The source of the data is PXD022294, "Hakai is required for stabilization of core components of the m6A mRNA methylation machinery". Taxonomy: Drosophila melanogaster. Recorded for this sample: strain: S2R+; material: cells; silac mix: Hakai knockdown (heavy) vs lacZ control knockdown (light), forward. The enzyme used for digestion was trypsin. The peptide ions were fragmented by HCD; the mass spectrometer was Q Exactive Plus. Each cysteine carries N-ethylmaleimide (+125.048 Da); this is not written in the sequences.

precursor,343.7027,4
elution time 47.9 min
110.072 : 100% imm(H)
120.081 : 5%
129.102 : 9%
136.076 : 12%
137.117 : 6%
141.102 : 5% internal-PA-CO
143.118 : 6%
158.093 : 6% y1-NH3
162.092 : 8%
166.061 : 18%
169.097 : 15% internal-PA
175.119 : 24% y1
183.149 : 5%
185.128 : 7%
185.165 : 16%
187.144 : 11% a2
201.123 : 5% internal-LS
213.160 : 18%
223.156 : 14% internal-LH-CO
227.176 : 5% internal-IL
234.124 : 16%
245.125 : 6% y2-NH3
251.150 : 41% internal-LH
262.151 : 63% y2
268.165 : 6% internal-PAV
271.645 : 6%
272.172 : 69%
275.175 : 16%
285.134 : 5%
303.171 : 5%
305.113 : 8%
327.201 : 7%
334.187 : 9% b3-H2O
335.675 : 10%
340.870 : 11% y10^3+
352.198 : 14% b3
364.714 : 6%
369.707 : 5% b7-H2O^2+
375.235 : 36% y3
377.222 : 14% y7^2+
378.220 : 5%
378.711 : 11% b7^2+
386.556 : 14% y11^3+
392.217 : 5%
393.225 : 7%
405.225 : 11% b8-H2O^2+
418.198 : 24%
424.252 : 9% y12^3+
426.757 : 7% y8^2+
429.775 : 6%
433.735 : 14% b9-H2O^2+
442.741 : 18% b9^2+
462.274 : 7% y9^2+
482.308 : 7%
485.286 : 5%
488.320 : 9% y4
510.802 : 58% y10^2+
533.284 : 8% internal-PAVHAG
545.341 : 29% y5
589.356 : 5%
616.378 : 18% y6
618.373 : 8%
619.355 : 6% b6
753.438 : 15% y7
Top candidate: TLHPAVHAGILSR (confident)
Modified residues: none; Formula: C61H102N20O16; Precursor error: +2.5 ppm; Bonds covered: 12 of 12; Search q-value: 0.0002; Source protein: Bifunctional purine biosynthesis protein ATIC (BEST:GH11240, Q9VC18); Location: 67-79; Protein's organism: Drosophila melanogaster; Measured neutral mass: 1370.782 Da; Residues whose order the peaks leave open: none